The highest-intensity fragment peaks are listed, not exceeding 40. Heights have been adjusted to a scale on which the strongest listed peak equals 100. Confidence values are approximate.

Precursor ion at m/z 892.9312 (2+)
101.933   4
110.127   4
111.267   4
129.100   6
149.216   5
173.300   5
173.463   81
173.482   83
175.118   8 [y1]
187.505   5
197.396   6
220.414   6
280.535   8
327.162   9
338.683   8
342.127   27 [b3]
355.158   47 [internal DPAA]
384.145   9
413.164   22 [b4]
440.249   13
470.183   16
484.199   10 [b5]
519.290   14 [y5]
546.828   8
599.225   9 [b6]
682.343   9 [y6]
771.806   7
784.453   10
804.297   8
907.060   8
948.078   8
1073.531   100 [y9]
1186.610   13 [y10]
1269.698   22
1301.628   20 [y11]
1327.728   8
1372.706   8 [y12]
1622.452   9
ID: [+42.0106]-SDPAADLPFFYGSISR 99%
Modifications: acetylation on the N-terminus | Calculated mass: 1783.8417 Da | Mass error: +3.4 ppm | Intensity explained: 44% | Cleavages seen: 8 of 15

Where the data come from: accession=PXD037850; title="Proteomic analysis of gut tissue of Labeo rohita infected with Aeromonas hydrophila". This one is from Labeo rohita. Conditions of this sample: material: intestine tissue; treatment: vehicle (PBS injection); time: 48 hours post infection. Protease used: trypsin. The spectra come from Orbitrap Fusion, and fragmentation was by HCD.